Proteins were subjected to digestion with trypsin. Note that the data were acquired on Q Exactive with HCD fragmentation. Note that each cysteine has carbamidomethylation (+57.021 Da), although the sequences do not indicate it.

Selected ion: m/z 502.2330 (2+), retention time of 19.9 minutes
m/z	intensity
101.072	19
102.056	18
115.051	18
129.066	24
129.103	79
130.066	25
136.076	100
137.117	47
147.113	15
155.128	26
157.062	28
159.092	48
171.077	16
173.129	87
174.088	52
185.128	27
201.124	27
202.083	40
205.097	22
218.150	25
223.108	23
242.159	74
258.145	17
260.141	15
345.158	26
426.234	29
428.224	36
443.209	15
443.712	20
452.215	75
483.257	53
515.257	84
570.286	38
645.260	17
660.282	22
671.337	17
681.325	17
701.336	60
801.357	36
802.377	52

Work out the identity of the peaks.
155.128 y1+ +K[Label:13C(6)15N(2)] | 242.159 y2+ +S | 428.224 y4+ +GE | 515.257 y5+ +S | 701.336 y6+ +W | 802.377 y7+ +T | 202.083 b2+ +NS | 137.117 y1-H2O+ | 174.088 a2+ | 102.056 Imm-E | 159.092 Imm-W

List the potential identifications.
NSTWSGESK[Label:13C(6)15N(2)]
How sure: 0.99

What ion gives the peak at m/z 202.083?
m/z 202.083, ion b2+, the first 2 residues (NS), charge 1+.

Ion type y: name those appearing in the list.
y1, y2, y4, y5, y6 and y7.